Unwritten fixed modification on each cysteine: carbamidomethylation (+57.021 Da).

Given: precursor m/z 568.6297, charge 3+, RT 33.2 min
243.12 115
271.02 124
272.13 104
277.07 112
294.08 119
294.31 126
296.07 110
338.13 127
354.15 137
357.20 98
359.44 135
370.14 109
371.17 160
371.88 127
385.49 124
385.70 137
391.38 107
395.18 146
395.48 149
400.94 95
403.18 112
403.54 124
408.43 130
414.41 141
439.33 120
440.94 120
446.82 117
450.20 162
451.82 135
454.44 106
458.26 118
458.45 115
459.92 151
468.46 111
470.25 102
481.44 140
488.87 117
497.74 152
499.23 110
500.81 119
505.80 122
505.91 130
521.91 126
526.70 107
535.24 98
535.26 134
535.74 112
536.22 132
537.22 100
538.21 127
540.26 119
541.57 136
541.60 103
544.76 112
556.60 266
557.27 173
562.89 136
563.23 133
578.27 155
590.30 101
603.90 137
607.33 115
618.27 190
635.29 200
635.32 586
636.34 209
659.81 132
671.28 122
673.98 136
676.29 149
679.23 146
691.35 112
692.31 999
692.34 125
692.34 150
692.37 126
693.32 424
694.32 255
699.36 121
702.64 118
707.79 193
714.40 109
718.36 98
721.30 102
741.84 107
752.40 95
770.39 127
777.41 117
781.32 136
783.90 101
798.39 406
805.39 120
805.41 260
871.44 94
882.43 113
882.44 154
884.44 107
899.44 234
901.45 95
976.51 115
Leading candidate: EHALLAYTLGVK[+114.0429]QM[+15.9949], probability 99%
Formula: C75H122N20O23S
Theoretical neutral mass: 1702.8712 Da
Cleavages seen: 6 of 13
Measured neutral mass: 1702.867 Da
Peak identities:
277.07  y2-17
294.08  y2
338.13  b3
450.20  b8^2
535.24  y8^2 or b10^2
536.22  y3
635.29  y4 or b6
692.31  y5
798.39  b7
805.41  y6
899.44  b8

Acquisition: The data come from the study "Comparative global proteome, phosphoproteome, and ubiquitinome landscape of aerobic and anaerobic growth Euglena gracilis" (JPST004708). The origin of the sample is Euglena gracilis. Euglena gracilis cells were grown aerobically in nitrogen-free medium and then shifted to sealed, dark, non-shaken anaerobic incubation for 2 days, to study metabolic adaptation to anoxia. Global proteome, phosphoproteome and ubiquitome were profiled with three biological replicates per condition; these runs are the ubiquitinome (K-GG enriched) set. Guanidine lysis, reduction/alkylation, methanol/chloroform precipitation, Trypsin/Lys-C digestion; K-epsilon-GG peptide immunoaffinity enrichment; nanoElute 2 LC with timsTOF HT, 60 min DDA, FragPipe search. Recorded for this sample: strain: NIES-48; material: cells; treatment: anaerobic (sealed, dark, no shaking, 2 days); medium: nitrogen-free modified Cramer-Myers medium pH 3.5; extract: K-epsilon-GG ubiquitin remnant peptide enrichment; method: timsTOF HT, 60 min gradient, DDA. Protease for the digest: trypsin. Fragments were measured at unit resolution, so match them within 0.5 m/z.